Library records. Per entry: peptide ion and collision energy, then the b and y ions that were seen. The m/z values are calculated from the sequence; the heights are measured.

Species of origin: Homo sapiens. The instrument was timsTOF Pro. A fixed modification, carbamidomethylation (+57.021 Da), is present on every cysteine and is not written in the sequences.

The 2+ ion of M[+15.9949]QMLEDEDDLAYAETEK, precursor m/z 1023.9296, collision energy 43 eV
276.101	76	b2
377.203	36	y3
407.142	68	b3
506.246	100	y4
520.226	82	b4
577.283	55	y5
649.268	96	b5
740.346	35	y6
764.295	45	b6
811.383	36	y7
893.338	22	b7
924.467	23	y8
1008.365	15	b8
1039.494	31	y9
1123.392	23	b9
1154.521	26	y10
1236.476	12	b10
1283.564	28	y11
1307.513	34	b11
1398.591	7	y12
1527.633	11	y13
1640.717	26	y14
1670.656	14	b14

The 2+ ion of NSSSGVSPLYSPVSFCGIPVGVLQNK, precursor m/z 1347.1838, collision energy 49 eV
261.156	100	y2
502.298	46	y4
532.236	76	b6
619.268	84	b7
658.388	80	y6
829.405	13	b9
854.509	54	y8
992.468	70	b10
1024.615	57	y10
1079.500	49	b11

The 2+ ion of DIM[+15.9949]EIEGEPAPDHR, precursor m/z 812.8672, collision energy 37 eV
376.154	78	b3
505.196	100	b4
595.295	61	y5
692.347	42	y6
878.411	46	y8

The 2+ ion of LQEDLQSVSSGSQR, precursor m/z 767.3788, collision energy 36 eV
242.150	61	b2
303.178	51	y2
371.193	100	b3
447.231	34	y4
486.219	31	b4
599.304	57	b5
621.295	35	y6
720.363	23	y7
727.362	88	b6
807.396	78	y8
913.463	40	b8
935.454	44	y9
1048.538	53	y10
1292.608	10	y12

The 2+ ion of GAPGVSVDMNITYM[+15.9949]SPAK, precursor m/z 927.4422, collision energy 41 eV
283.140	89	b4
315.203	69	y3
382.208	100	b5
402.235	66	y4
469.241	49	b6
814.376	80	b9
926.465	40	y8
928.419	23	b10
1041.503	11	b11
1171.549	26	y10
1452.650	33	b14
1539.682	24	b15

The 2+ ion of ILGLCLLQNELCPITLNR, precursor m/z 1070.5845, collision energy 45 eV
284.197	86	b3
289.162	54	y2
397.281	29	b4
402.246	29	y3
503.294	29	y4
557.312	33	b5
616.378	32	y5
670.396	26	b6
713.430	100	y6
783.480	37	b7
873.461	55	y7
911.538	30	b8
986.545	6	y8
1025.581	7	b9
1154.624	20	b10
1229.631	33	y10
1267.708	6	b11
1357.689	33	y11
1427.739	14	b12
1470.773	20	y12
1637.875	17	b14

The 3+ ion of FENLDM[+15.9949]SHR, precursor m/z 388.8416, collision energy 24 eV
277.118	43	b2
312.178	42	y2
391.161	9	b3
399.210	54	y3
444.703	100	y7(2+)
546.245	89	y4
661.272	49	y5
774.356	47	y6
888.399	41	y7

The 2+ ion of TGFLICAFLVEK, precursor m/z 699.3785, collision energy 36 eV
306.145	100	b3
375.224	58	y3
419.229	56	b4
488.308	74	y4
532.313	68	b5
635.376	83	y5
706.413	46	y6
866.444	67	y7
910.449	40	b8
979.528	84	y8
1023.533	28	b9
1092.612	83	y9
1296.702	31	y11

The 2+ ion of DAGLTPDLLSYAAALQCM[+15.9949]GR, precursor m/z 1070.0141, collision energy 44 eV
244.093	89	b3
357.177	100	b4
379.176	69	y3
458.225	69	b5
539.206	89	y4
555.277	62	b6
667.265	46	y5
670.304	33	b7
780.349	80	y6
783.388	70	b8
851.386	58	y7
896.472	99	b9
922.423	40	y8
983.504	71	b10
993.460	44	y9
1146.568	13	b11
1156.524	25	y10
1217.605	58	b12
1243.556	13	y11
1356.640	12	y12

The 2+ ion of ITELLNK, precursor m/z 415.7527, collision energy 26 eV
261.156	100	y2
344.182	60	b3
374.240	97	y3
487.324	97	y4
616.366	79	y5
717.414	64	y6

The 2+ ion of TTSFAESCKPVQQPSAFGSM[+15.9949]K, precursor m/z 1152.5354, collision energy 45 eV
585.270	100	y5
637.283	60	b6
656.307	49	y6
840.392	40	y8
884.345	57	b8
1096.509	89	y10
1292.630	21	y12